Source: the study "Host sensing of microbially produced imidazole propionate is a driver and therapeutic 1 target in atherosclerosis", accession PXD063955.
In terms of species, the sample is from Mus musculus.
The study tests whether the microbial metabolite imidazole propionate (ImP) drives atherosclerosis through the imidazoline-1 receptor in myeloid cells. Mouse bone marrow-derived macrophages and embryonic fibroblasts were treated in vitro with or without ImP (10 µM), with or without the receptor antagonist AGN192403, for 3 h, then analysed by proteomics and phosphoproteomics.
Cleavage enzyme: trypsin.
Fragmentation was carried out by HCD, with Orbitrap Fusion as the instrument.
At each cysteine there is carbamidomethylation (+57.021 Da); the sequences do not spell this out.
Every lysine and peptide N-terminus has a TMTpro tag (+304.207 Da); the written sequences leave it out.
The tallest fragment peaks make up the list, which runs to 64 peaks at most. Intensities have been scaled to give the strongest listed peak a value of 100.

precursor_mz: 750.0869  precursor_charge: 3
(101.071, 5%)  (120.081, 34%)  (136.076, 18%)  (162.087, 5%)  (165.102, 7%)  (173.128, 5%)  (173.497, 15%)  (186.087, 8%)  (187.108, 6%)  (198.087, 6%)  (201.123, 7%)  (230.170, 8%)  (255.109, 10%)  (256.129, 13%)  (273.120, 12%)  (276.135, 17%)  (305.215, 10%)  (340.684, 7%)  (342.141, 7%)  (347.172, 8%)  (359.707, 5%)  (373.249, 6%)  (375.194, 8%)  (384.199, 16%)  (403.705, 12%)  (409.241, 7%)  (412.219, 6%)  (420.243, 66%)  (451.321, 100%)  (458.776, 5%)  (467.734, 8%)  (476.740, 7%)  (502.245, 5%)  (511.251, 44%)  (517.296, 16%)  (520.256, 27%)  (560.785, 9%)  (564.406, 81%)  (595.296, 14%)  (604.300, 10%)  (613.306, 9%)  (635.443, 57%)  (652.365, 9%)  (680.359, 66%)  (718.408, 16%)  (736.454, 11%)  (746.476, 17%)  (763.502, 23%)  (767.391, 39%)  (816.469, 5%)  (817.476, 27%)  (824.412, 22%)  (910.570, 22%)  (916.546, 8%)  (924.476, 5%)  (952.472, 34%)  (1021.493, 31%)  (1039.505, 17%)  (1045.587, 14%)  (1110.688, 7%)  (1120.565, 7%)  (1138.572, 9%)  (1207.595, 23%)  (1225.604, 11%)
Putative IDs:
* DPYSGQSVSLFQALK (99%)
Modified residues: only the fixed ones | Elemental formula: C90[13C]14H164N20[15N]4O30 | Calculated monoisotopic mass: 2247.2396 Da | Error: -0.3 ppm | Backbone bonds with an ion: 14 of 14 | From protein: Plectin (Plec, Q9QXS1) | Stretches of unproven order: none
Fragment annotation: immonium Q 101.07; immonium F 120.08; immonium Y 136.08; internal-SL-CO 173.13; internal-GQ 186.09; internal-SV 187.11; internal-SL 201.12; internal-SGQ-H2O 255.11; internal-SGQ 273.12; internal-FQ 276.14; tag ion 305.22; internal-FQA 347.17; b1 420.24; y1 451.32; b2 517.30; y2 564.41; y3 635.44; a3 652.37; b3 680.36; y4-NH3 746.48; y4 763.50; b4 767.39; b5 824.41; y5 910.57; a6 924.48; b6 952.47; b7-H2O 1021.49; b7 1039.51; y7 1110.69; b8-H2O 1120.57; b8 1138.57; b9-H2O 1207.60; b9 1225.60